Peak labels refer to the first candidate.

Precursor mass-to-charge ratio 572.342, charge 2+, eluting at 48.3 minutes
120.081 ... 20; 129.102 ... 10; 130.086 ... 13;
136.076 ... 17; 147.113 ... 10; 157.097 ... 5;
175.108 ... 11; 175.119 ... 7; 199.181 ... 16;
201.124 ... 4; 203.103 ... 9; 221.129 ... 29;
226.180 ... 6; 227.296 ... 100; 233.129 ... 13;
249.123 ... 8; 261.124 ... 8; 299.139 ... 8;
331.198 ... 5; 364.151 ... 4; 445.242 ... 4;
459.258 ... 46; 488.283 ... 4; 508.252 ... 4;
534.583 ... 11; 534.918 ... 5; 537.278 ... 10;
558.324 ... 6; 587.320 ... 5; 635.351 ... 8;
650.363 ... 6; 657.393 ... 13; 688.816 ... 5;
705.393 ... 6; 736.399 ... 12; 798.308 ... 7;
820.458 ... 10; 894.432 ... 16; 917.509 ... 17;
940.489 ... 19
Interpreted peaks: 129.10 (y(1)-H2O), 130.09 (y(1)-NH3), 136.08 (imm Y), 147.11 (y(1)), 199.18 (a(2)), 331.20 (y(3)), 445.24 (y(4)), 459.26 (y(8) 2+), 558.32 (y(5)), 587.32 (internal PYVLN), 657.39 (y(6)), 820.46 (y(7)), 917.51 (y(8))
Proposed sequence: LIPYVLNPSK [99%]
Modified residues: none
Elemental formula: C55H90N12O14
Intensity explained: 33%
From protein: Atlastin-3 (ATL3, Q6DD88)
Taxon: Homo sapiens
Peptide ends: one end was not made by the enzyme

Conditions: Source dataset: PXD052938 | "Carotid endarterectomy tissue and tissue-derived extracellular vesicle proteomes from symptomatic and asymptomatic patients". The specimen is from Homo sapiens. Digestion enzyme: trypsin. How were the spectra acquired? On Orbitrap Exploris 480, using HCD.